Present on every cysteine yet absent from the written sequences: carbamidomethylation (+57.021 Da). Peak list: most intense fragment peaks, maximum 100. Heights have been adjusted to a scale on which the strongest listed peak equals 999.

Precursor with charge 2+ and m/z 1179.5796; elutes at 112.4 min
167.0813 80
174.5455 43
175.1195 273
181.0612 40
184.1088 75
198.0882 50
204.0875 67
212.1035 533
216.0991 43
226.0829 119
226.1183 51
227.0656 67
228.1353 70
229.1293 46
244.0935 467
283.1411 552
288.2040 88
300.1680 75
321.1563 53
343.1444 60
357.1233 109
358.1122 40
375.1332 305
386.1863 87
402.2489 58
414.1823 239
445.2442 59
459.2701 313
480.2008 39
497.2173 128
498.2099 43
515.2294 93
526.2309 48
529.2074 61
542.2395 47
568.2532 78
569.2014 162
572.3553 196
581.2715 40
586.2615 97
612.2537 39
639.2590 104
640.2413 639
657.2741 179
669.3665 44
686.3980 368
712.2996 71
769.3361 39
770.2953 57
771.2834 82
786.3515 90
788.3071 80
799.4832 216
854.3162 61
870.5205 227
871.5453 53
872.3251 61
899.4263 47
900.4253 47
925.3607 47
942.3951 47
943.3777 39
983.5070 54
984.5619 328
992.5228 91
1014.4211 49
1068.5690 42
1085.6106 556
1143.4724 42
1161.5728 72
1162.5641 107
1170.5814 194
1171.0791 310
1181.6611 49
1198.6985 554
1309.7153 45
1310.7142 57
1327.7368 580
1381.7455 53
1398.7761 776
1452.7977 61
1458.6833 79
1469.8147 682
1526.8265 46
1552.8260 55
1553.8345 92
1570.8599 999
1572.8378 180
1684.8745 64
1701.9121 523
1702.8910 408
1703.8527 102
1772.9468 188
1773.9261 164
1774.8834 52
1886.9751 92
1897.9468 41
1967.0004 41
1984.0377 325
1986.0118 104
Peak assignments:
m/z 175.1195: y(1)
m/z 288.2040: y(2)
m/z 402.2489: y(3)
m/z 459.2701: y(4)
m/z 572.3553: y(5)
m/z 686.3980: y(6)
m/z 799.4832: y(7)
m/z 870.5205: y(8)
m/z 984.5619: y(9)
m/z 1085.6106: y(10)
m/z 1198.6985: y(11)
m/z 1327.7368: y(12)
m/z 1398.7761: y(13)
m/z 1469.8147: y(14)
m/z 1570.8599: y(15)
m/z 1701.9121: y(16)
m/z 1772.9468: y(17)
m/z 1886.9751: y(18)
m/z 1984.0377: y(19)
m/z 992.5228: y(19)(2+)
m/z 244.0935: b(2)
m/z 375.1332: b(3)
m/z 657.2741: b(6)
m/z 788.3071: b(7)
m/z 669.3665: y(6)-17
m/z 1181.6611: y(11)-17
m/z 1309.7153: y(12)-18
m/z 1310.7142: y(12)-17
m/z 1381.7455: y(13)-17
m/z 1452.7977: y(14)-17
m/z 1553.8345: y(15)-17
m/z 1684.8745: y(16)-17
m/z 1967.0004: y(19)-17
m/z 983.5070: y(19)-18(2+)
m/z 226.0829: b(2)-18
m/z 227.0656: b(2)-17
m/z 357.1233: b(3)-18
m/z 358.1122: b(3)-17
m/z 569.2014: b(5)-17
m/z 639.2590: b(6)-18
m/z 640.2413: b(6)-17
m/z 770.2953: b(7)-18
m/z 771.2834: b(7)-17
m/z 872.3251: b(8)-17
m/z 942.3951: b(9)-18
m/z 943.3777: b(9)-17
m/z 216.0991: a(2)
m/z 1170.5814: precursor-18(2+)
m/z 1171.0791: precursor-17(2+)
m/z 184.1088: int(PN-28)
m/z 212.1035: int(PN)
m/z 228.1353: int(LN)
m/z 283.1411: int(PNA)
m/z 343.1444: int(MPN)
m/z 414.1823: int(MPNA)
m/z 515.2294: int(PNAMT)
Possible identities:
1. QDMPNAMTAAELTNALNLGNLR (confidence 99%)
Precursor mass error: -0.9 ppm
Explained intensity: 80%
Order not shown by the fragments: Q1-D2

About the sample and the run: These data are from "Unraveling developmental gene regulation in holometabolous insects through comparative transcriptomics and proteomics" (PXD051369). The sample analysed here came from Bombyx mori. Sample conditions: material: whole animal; time: pupa, day 3 post-pupation; stage: pupa. The protease used was trypsin. Instrument: Orbitrap Exploris 480; fragmentation: HCD.